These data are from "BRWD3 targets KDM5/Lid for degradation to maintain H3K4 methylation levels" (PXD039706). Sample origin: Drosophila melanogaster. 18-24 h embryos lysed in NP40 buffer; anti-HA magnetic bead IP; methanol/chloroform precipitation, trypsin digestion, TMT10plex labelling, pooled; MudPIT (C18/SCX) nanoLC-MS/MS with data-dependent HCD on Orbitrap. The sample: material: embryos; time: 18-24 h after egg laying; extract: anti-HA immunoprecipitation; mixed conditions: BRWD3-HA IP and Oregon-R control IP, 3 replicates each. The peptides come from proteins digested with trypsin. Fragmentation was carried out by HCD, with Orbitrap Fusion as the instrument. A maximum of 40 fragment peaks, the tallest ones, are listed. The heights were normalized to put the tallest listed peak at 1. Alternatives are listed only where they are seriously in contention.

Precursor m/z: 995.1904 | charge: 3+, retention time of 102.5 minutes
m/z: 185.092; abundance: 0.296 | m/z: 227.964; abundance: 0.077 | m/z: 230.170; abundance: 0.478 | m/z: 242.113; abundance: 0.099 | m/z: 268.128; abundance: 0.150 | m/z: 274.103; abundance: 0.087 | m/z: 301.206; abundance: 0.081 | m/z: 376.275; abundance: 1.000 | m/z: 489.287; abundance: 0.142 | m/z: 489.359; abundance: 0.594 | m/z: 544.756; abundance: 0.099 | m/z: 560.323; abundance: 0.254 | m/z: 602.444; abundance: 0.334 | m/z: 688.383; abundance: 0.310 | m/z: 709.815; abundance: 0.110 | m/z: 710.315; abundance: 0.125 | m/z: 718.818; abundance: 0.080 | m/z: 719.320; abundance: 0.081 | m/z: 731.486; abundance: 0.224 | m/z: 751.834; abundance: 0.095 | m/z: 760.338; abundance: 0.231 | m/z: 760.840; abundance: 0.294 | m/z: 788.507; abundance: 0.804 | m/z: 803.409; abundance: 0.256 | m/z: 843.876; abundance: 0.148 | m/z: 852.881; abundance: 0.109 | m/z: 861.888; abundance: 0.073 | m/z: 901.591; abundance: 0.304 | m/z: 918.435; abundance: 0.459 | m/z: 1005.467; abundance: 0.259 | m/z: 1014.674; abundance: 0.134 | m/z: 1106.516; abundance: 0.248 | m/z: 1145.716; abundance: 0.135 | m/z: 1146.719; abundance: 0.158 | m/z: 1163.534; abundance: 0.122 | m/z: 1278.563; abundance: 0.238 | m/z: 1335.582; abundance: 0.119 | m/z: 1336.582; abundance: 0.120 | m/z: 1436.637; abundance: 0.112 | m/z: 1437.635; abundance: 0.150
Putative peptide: [+229.1629]-ASTAQDDSTGDGTTTTVMLIGELLK[+229.1629]
Match probability: 99%
Competing matches: nothing close
Elemental formula: C120[13C]8H217N29[15N]2O47S | Error: +0.7 ppm | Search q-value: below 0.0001 | Neutral mass: 2982.549 Da
Assigned peaks:
mz,ion
376.275,y1
489.359,y2
602.444,y3
731.486,y4
788.507,y5
901.591,y6
1014.674,y7
1145.716,y8
301.206,b1
489.287,b3
560.323,b4
688.383,b5
803.409,b6
918.435,b7
1005.467,b8
1106.516,b9
1163.534,b10
1278.563,b11
1335.582,b12
1436.637,b13
274.103,int TGD
230.170,cleaved tag
1146.719,y8 isotope
1336.582,b12 isotope
1437.635,b13 isotope